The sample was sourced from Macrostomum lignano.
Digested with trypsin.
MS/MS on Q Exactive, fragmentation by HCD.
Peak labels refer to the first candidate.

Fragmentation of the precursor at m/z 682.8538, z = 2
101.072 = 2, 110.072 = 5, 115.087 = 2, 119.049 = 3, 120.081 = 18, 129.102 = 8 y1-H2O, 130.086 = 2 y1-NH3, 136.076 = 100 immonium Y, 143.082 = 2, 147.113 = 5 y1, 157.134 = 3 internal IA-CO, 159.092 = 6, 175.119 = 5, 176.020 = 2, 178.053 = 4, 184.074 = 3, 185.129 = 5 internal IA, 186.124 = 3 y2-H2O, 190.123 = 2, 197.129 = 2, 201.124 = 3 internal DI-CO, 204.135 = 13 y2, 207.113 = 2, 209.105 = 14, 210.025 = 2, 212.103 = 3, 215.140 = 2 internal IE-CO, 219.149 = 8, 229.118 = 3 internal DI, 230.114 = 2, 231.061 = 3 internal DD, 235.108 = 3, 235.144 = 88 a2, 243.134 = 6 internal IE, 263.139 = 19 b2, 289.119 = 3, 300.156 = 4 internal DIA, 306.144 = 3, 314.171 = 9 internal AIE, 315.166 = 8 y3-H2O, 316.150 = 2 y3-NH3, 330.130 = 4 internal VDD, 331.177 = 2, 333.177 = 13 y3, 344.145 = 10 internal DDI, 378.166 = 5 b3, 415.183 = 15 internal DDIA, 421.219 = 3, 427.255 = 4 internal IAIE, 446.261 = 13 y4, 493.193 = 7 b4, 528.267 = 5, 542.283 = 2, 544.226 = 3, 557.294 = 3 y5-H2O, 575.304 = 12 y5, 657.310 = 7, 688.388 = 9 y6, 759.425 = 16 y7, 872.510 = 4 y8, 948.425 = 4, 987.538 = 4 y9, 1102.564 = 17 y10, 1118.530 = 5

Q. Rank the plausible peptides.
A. YVDDIAIEIEGK
Certainty: confident, 99%

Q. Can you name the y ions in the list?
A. y1, y2, y3, y4, y5, y6, y7, y8, y9 and y10.

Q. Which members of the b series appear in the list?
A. b2, b3 and b4.

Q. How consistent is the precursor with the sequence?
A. Theoretical m/z = 682.8508, thus error = +4.3 ppm.